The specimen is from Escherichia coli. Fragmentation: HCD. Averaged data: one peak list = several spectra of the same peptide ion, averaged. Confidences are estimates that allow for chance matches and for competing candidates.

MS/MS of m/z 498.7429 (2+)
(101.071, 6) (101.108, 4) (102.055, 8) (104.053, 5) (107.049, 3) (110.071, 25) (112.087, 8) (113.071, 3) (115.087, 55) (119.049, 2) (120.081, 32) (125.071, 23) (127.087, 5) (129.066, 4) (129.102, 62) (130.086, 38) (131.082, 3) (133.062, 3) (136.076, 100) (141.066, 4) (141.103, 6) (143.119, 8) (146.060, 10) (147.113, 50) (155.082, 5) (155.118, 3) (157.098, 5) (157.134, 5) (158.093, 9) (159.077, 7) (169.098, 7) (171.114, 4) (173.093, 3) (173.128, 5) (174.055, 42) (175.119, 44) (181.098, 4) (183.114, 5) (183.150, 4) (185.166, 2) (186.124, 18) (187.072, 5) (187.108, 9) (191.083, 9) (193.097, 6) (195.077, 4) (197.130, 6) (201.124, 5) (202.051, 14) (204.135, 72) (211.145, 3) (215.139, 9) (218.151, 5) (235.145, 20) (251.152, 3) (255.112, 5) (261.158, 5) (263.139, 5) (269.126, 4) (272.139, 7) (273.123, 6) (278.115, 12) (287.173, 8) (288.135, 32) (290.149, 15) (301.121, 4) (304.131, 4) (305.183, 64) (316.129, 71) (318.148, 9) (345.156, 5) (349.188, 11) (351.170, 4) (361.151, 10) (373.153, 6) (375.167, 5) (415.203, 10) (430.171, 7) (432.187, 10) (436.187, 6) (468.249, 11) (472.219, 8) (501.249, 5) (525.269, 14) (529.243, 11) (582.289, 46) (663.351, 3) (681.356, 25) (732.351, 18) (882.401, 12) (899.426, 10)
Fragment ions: y1+ (147.113), y2+ (204.135), y3+ (305.183), y4+ (468.249), y5+ (525.269), y5++ (263.139), y6+ (582.289), y7+ (681.356), y8+ (899.426), b2+ (316.129), b3+ (415.203), b4+ (472.219), b5+ (529.243), y1-H2O+ (129.102), y1-NH3+ (130.086), y2-H2O+ (186.124), y2-NH3+ (187.108), y3-H2O+ (287.173), y7-H2O+ (663.351), y8-NH3+ (882.401), a2+ (288.135), a5+ (501.249), int TG-CO (131.082), int TG-H2O (141.066), int VG (157.098), int TG (159.077), int GGY (278.115), int W[Dioxidation]V-CO (290.149), int W[Dioxidation]V (318.148), int W[Dioxidation]VG (375.167), int W[Dioxidation]VGG (432.187), Imm-K (101.108), Imm-Y (136.076)
Candidate: PW[Dioxidation]VGGYTGK (99%)
Theoretical neutral mass: 995.4712 Da
Explained intensity: 59%
Source protein: Periplasmic oligopeptide-binding protein OppA (oppA, P23843)
Protein's organism: Escherichia coli
Stretches of unproven order: none